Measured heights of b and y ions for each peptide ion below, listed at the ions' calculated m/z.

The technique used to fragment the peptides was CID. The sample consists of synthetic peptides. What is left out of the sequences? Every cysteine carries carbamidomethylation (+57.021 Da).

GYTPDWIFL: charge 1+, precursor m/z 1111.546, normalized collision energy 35
322.140=15 = b3
392.254=61 = y3
419.193=69 = b4
534.219=202 = b5
578.334=489 = y4
693.361=156 = y5
720.299=1349 = b6
790.413=4978 = y6
833.383=6220 = b7
891.461=1575 = y7
980.451=9999 = b8
1054.524=130 = y8

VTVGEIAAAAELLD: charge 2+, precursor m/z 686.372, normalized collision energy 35
201.123=53 = b2
247.129=1554 = y2
300.192=194 = b3
357.213=395 = b4
360.213=1766 = y3
486.256=2283 = b5
489.255=4630 = y4
560.293=9116 = y5
599.340=3775 = b6
631.330=9999 = y6
670.377=2620 = b7
702.367=2827 = y7
741.414=7281 = b8
773.404=3540 = y8
812.451=9575 = b9
883.488=6209 = b10
886.488=3718 = y9
1012.531=3463 = b11
1015.531=185 = y10
1072.552=617 = y11
1125.615=7150 = b12
1171.620=21 = y12
1238.699=437 = b13
1272.668=35 = y13

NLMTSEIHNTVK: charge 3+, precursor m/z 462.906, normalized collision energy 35
147.113=12 = y1
174.118=2 = y3++
228.134=887 = b2
231.140=9 = y4++
246.181=14 = y2
299.669=26 = y5++
347.229=14 = y3
356.211=262 = y6++
359.175=262 = b3
420.732=64 = y7++
461.272=6 = y4
464.248=2 = y8++
514.772=1855 = y9++
520.745=3 = b9++
571.269=483 = b10++
580.292=9999 = y10++
598.331=48 = y5
620.803=41 = b11++
636.834=325 = y11++
676.297=16 = b6
711.415=18 = y6
840.457=3 = y7
927.489=4 = y8
1028.537=2 = y9
1141.531=1 = b10

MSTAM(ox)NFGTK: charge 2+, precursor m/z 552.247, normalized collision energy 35
219.080=1832 = b2
248.160=604 = y2
305.182=2007 = y3
320.127=741 = b3
357.168=706 = y6++
391.165=1288 = b4
392.687=451 = y7++
443.210=9999 = y8++
452.250=1858 = y4
486.726=4121 = y9++
538.200=1556 = b5
566.293=3069 = y5
652.243=999 = b6
713.329=7480 = y6
784.366=6015 = y7
799.311=1042 = b7
856.333=467 = b8
885.413=9887 = y8
957.380=1030 = b9
972.445=4570 = y9

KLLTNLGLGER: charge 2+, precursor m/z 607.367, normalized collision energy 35
175.119=232 = y1
242.186=613 = b2
266.148=20 = y5++
304.162=167 = y2
342.226=8 = b6++
355.270=806 = b3
361.183=1149 = y3
427.279=25 = b8++
430.235=73 = y8++
455.790=32 = b9++
456.318=621 = b4
474.267=833 = y4
486.777=115 = y9++
520.311=63 = b10++
531.289=4558 = y5
543.319=207 = y10++
570.361=323 = b5
644.373=2060 = y6
683.445=1227 = b6
740.466=384 = b7
758.416=3078 = y7
853.551=738 = b8
859.463=6962 = y8
910.572=144 = b9
972.547=9999 = y9
1039.615=850 = b10
1085.631=5600 = y10

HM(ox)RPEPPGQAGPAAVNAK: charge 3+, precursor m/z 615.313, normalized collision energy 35
216.134=52 = y4++
218.150=343 = y2
221.105=206 = b3++
285.102=329 = b2
287.171=236 = y6++
332.193=768 = y3
334.153=630 = b5++
335.698=2069 = y7++
364.208=536 = y8++
382.679=895 = b6++
431.205=1507 = b7++
431.261=1507 = y4
441.203=763 = b3
459.716=1183 = b8++
492.267=2544 = y11++
502.298=1263 = y5
523.745=4895 = b9++
538.255=378 = b4
540.793=443 = y12++
559.264=7963 = b10++
573.336=1328 = y6
589.320=9999 = y13++
636.301=204 = b12++
667.298=4492 = b5
670.388=5429 = y7
671.820=2822 = b13++
702.367=784 = y15++
727.410=6655 = y8
756.872=2563 = b15++
764.351=354 = b6
798.447=4726 = y9
918.425=491 = b8
926.505=282 = y10
983.527=838 = y11
1046.484=491 = b9
1080.580=535 = y12
1117.521=232 = b10
1174.542=359 = b11
1177.632=425 = y13
1342.632=10 = b13

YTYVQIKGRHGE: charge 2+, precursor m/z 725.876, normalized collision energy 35
205.082=10 = y2
265.118=626 = b2
342.141=1487 = y3
342.183=1487 = y6++
428.182=1061 = b3
462.754=645 = y8++
498.242=1067 = y4
512.288=1893 = y9++
527.250=1222 = b4
555.263=9999 = y5
555.309=9999 = b9++
593.820=5385 = y10++
623.838=3220 = b10++
644.344=2077 = y11++
652.349=4094 = b11++
655.309=1173 = b5
683.358=7480 = y6
768.393=1310 = b6
796.442=5751 = y7
896.488=357 = b7
924.501=5434 = y8
953.509=481 = b8
1023.569=1777 = y9
1109.610=2527 = b9
1186.633=978 = y10
1246.669=81 = b10
1287.680=38 = y11
1303.691=44 = b11

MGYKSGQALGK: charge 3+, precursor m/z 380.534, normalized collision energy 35
147.113=24 = y1
159.113=4 = y3++
189.069=169 = b2
194.631=11 = y4++
204.134=71 = y2
240.617=9 = b4++
258.661=14 = y5++
284.133=2 = b5++
287.171=2 = y6++
312.644=13 = b6++
317.218=126 = y3
330.687=47 = y7++
352.133=56 = b3
388.255=171 = y4
394.735=210 = y8++
412.192=63 = b8++
468.734=43 = b9++
476.267=896 = y9++
480.228=13 = b4
497.245=82 = b10++
504.777=9999 = y10++
516.314=22 = y5
567.260=6 = b5
573.336=45 = y6
624.281=12 = b6
660.367=136 = y7
752.340=12 = b7
788.462=17 = y8
823.377=23 = b8
936.461=1 = b9

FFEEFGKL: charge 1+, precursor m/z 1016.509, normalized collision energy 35
295.144=975 = b2
317.218=1149 = y3
424.187=2859 = b3
464.287=6489 = y4
553.229=9115 = b4
593.329=4450 = y5
700.298=7114 = b5
722.372=3193 = y6
757.319=6249 = b6
869.440=879 = y7
885.414=9999 = b7

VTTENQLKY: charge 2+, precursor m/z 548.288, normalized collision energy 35
182.081=2964 = y1
201.123=2156 = b2
302.171=50 = b3
310.176=5170 = y2
333.184=18 = y5++
423.260=1142 = y3
431.214=811 = b4
448.230=2849 = y7++
457.751=2976 = b8++
498.753=1174 = y8++
551.319=19 = y4
665.362=1620 = y5
673.315=905 = b6
786.399=7167 = b7
794.404=1155 = y6
895.452=9999 = y7
914.494=6913 = b8
996.500=1054 = y8

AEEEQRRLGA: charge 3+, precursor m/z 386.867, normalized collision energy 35
147.076=6 = y2
201.087=1043 = b2
208.634=2 = y4++
260.160=8 = y3
286.685=44 = y5++
330.130=49 = b3
350.714=778 = y6++
372.170=39 = b6++
415.236=429 = y7++
416.262=214 = y4
450.220=17 = b7++
459.172=65 = b4
479.757=9999 = y8++
506.762=37 = b8++
535.273=583 = b9++
544.278=2163 = y9++
572.363=1 = y5
587.231=3 = b5
700.421=1 = y6

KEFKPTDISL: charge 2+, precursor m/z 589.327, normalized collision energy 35
219.134=2729 = y2
258.145=762 = b2
332.218=664 = y3
366.208=113 = b6++
387.224=1173 = y7++
405.213=2981 = b3
423.721=1759 = b7++
447.245=89 = y4
480.263=8095 = b8++
523.779=7416 = b9++
525.279=56 = y9++
533.308=9999 = b4
548.293=241 = y5
630.361=244 = b5
645.345=6630 = y6
731.409=544 = b6
773.440=1257 = y7
846.436=3315 = b7
920.509=4350 = y8
959.520=5576 = b8
1046.552=587 = b9
1049.551=5786 = y9

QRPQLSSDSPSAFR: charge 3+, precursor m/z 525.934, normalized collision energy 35
175.119=175 = y1
191.614=14 = b3++
197.116=28 = y3++
255.643=158 = b4++
285.167=668 = b2
289.158=3383 = y5++
312.185=1113 = b5++
322.187=441 = y2
332.674=999 = y6++
355.701=3112 = b6++
382.220=156 = b3
390.188=2103 = y7++
393.224=418 = y3
399.217=1211 = b7++
433.704=557 = y8++
456.730=3684 = b8++
477.220=1267 = y9++
480.257=1291 = y4
500.246=9999 = b9++
510.278=1075 = b4
533.762=69 = y10++
548.773=560 = b10++
577.309=7397 = y5
592.289=341 = b11++
597.791=55 = y11++
623.362=1449 = b5
627.807=218 = b12++
646.318=1390 = y12++
664.341=2805 = y6
701.341=473 = b13++
710.394=1010 = b6
724.368=123 = y13++
779.368=2090 = y7
797.426=320 = b7
866.400=1578 = y8
912.453=506 = b8
953.432=629 = y9
999.485=811 = b9
1066.516=40 = y10